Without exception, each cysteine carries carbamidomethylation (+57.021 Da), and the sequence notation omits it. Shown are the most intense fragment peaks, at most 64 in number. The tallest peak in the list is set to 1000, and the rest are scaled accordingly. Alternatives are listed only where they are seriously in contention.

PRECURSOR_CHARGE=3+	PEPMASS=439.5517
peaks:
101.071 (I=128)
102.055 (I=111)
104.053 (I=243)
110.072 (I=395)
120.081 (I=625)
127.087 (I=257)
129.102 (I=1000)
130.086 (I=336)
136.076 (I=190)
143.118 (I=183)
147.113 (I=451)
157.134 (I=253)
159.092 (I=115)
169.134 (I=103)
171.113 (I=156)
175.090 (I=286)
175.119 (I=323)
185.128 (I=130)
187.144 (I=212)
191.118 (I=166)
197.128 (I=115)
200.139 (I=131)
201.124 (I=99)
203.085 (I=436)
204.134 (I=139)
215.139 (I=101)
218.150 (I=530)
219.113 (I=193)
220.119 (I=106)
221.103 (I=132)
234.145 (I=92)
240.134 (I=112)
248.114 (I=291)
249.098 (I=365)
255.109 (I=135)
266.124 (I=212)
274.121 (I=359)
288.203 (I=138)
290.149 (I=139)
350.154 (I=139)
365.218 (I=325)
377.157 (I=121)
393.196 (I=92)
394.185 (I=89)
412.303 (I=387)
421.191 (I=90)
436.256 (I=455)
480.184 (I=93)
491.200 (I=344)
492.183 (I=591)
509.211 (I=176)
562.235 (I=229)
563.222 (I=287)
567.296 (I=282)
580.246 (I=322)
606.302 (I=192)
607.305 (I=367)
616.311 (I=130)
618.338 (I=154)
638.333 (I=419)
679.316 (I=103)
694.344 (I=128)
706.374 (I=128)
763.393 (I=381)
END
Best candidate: QHQDAVAMAFAK, probability 99%
Mods: none | Molecular formula: C57H89N17O17S | Matched intensity: 70% | Backbone bonds with an ion: 10 of 11 | Source protein: Importin subunit beta-3 (NCU02357, Q7S4W9) | Precursor neutral mass: 1315.633 Da | Order taken from the database: Q1-H2
Labelled peaks: y(1) = 147.113, y(2) = 218.150, y(3) = 365.218, y(4) = 436.256, y(5) = 567.296, y(6) = 638.333, b(2) = 266.124, b(3) = 394.185, b(4) = 509.211, b(4) 2+ = 255.109, b(5) = 580.246, b(6) = 679.316, y(1)-H2O = 129.102, y(1)-NH3 = 130.086, y(2)-H2O = 200.139, y(2)-NH3 = 201.124, b(2)-H2O = 248.114, b(2)-NH3 = 249.098, b(3)-NH3 = 377.157, b(4)-H2O = 491.200, b(4)-NH3 = 492.183, b(5)-H2O = 562.235, b(5)-NH3 = 563.222, a(1) = 101.071, internal AV-CO = 143.118, internal AV = 171.113, internal AM-CO = 175.090, internal AF-CO = 191.118, internal AM = 203.085, internal AF = 219.113, internal AMA = 274.121, internal AFA = 290.149, internal MAF = 350.154, internal AMAF = 421.191, immonium M = 104.053, immonium H = 110.072, immonium F = 120.081

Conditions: Organism(s): Neurospora crassa. Conditions of this sample: strain: FGSC 2489; genotype: wild type; medium: Vogel's salts, pre-grown on 2% sucrose; treatment: glucomannodextrins; dose: 2 mM; time: 2 minute. Peptides were produced with trypsin as the protease. Instrument of acquisition: Q Exactive.